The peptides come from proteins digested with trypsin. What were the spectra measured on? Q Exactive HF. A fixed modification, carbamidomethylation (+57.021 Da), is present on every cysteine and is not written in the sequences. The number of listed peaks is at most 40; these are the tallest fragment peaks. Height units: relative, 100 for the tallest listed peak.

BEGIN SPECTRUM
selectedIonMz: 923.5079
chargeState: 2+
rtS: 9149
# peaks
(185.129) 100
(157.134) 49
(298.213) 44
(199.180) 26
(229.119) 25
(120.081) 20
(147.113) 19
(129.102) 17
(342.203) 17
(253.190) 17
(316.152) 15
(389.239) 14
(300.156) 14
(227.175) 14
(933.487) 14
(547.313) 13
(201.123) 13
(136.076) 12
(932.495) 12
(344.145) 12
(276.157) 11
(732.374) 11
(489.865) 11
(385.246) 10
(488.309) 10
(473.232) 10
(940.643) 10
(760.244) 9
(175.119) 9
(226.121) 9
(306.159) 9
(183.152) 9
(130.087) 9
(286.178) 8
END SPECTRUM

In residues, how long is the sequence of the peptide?
It has 17 residues.

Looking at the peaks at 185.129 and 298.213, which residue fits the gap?
For a gap of 113.084, the match is leucine or isoleucine (L/I), with residue mass 113.084.

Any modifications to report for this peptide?
No, none to report.

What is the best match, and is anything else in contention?
1) ALILDSTSLSIDEVIEK | near certain

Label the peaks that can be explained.
185.129 = b2 | 157.134 = a2 | 298.213 = b3 | 199.180 = int LI-CO | 229.119 = int LD | 147.113 = y1 | 129.102 = y1-H2O | 342.203 = int ILD | 316.152 = int LDS | 389.239 = y3 | 227.175 = int LI | 201.123 = int SL | 932.495 = y8 | 344.145 = int DEV | 276.157 = y2 | 732.374 = y6 | 488.309 = y4 | 130.087 = y1-NH3